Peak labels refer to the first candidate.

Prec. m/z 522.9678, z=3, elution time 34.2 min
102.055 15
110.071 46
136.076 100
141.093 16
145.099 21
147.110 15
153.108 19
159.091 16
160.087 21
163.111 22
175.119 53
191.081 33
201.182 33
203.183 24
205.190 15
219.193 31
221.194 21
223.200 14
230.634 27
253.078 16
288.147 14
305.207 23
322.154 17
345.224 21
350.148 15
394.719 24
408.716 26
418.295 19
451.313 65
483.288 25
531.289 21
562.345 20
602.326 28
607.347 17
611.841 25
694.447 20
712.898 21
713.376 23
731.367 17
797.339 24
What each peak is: imm. E 102.055, imm. Y 136.076, y1 175.119, y3 345.224, b5++ 483.288, y5 531.289, y6 602.326, b2-NH3 607.347, b8++ 611.841, y7 731.367
Hits: {"[+304.2054]-RYVLEAGEIGR": "99%"}
Molecular formula: C62[13C]7H115N20[15N]O20
Mass error: -1.1 ppm
Bonds covered: 5 of 10
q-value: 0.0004
Protein: Ninjurin-1 (C7M84_025558, A0A423TXU6)
Protein positions: 106-116
Organism: Penaeus vannamei
Observed mass: 1565.882 Da
Termini: one end was not made by the enzyme

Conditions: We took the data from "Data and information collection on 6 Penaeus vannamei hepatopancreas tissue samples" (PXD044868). Sample origin: Penaeus vannamei. The sample: material: hepatopancreas; treatment: white spot syndrome virus infection; time: 12 h post infection. Proteolysis: trypsin. Spectra from Q Exactive HF.